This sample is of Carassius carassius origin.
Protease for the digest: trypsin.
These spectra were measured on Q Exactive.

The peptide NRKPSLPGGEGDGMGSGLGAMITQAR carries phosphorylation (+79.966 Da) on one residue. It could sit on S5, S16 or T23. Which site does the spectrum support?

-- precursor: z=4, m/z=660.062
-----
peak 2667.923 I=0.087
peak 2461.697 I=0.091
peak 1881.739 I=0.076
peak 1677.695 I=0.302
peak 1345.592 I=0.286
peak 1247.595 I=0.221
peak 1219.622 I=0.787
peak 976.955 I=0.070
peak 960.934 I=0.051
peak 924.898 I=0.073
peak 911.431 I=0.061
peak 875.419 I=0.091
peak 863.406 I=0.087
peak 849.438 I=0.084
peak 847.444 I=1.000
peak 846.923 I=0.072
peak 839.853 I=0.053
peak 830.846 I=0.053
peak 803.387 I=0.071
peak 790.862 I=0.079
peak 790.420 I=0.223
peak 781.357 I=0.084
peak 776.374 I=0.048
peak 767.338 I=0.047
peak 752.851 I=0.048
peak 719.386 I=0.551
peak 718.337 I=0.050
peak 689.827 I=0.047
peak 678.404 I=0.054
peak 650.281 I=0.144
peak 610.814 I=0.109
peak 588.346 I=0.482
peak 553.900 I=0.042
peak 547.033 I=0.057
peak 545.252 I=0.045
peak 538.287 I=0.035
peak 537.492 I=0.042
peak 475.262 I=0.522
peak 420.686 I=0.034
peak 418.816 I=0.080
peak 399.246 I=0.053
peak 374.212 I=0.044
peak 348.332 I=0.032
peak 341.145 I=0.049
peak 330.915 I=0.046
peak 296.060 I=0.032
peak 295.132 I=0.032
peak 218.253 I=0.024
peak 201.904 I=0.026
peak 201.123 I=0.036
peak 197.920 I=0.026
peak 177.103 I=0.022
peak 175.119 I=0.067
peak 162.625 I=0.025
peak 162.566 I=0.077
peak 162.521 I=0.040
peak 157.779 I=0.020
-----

The modification resides on S5; written in full, NRKPS[+79.9663]LPGGEGDGMGSGLGAMITQAR. Putting the modification on S5 matches b15++ at 767.338, b6 at 776.374 and b13 at 1345.592; putting it on S16 does not. The observation of y4 at 475.262, y6 at 719.386 and y8 at 847.444 is consistent with S5 and inconsistent with T23.

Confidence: 99%
Peaks accounted for: 175.12 is y1; 341.15 is internal-PGGE; 374.21 is y3; 399.25 is b3; 475.26 is y4; 538.29 is b11-H3PO4++; 588.35 is y5; 678.40 is b6-H3PO4; 689.83 is b14-H3PO4++; 718.34 is b15-H3PO4++; 719.39 is y6; 752.85 is y16-NH3++; 767.34 is b15++; 776.37 is b6; 790.42 is y7; 830.85 is b17-NH3++; 847.44 is y8; 875.42 is b19-H3PO4++; 1345.59 is b13; 1677.70 is b17